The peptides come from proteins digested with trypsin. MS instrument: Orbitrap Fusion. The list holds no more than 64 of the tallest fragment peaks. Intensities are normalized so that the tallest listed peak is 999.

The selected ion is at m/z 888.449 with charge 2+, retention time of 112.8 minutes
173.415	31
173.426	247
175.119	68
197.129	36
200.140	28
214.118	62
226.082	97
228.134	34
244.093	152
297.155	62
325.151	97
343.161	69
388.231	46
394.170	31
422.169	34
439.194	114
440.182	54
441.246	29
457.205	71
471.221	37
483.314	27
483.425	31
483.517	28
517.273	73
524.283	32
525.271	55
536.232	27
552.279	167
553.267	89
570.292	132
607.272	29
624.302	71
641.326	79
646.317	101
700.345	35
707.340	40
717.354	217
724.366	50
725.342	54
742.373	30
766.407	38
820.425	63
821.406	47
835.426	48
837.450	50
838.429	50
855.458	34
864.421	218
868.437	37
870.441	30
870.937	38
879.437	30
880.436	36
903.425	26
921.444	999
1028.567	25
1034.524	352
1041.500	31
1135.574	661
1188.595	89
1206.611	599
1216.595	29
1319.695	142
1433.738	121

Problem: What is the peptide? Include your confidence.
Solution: ENVNLATLGFAEENVR
Match probability: 99%

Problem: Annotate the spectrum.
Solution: y1 (175.119), NL-CO internal (200.140), NV internal (214.118), b2-H2O (226.082), NL internal (228.134), b2 (244.093), b3-H2O (325.151), b3 (343.161), y3 (388.231), b4-H2O (439.194), b4-NH3 (440.182), NVNL internal (441.246), b4 (457.205), y4 (517.273), b5-H2O (552.279), b5-NH3 (553.267), b5 (570.292), b6-NH3 (624.302), b6 (641.326), y5 (646.317), y6 (717.354), b7-H2O (724.366), b7-NH3 (725.342), b7 (742.373), b8-H2O (837.450), b8-NH3 (838.429), b8 (855.458), y7 (864.421), parent-H2O(2+) (879.437), y8-H2O (903.425), y8 (921.444), y9 (1034.524), y10 (1135.574), y11-H2O (1188.595), y11 (1206.611), y12 (1319.695), y13 (1433.738)

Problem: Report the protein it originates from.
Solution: Global transcriptional regulator CodY (codY, A0A3E2VGE4, Enterocloster citroniae), residues 90 to 105; it is shared, with other genes numbering 2.